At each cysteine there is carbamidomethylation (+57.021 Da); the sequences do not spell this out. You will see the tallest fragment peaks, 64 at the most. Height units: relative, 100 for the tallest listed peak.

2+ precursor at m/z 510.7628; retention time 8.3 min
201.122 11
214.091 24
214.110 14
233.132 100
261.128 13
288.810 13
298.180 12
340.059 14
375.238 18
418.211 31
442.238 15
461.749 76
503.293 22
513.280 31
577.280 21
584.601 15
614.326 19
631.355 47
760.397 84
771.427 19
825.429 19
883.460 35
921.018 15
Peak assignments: 375.238 (y2), 503.293 (y3), 631.355 (y4), 760.397 (y5), 261.128 (b2), 614.326 (y4-NH3), 233.132 (a2)
Putative IDs:
* M[+15.9949]IEQQK[+72.0211]R [75%]

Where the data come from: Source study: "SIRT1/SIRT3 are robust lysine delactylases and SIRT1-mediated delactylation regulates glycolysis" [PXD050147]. The specimen is from Homo sapiens. Sample conditions: strain: HepG2; material: cells; health: hepatoblastoma; genotype: wild type; extract: lysine lactylation peptide enrichment (pan anti-Kla). The peptides result from digestion with trypsin. Note that the data were acquired on Q Exactive HF with HCD fragmentation.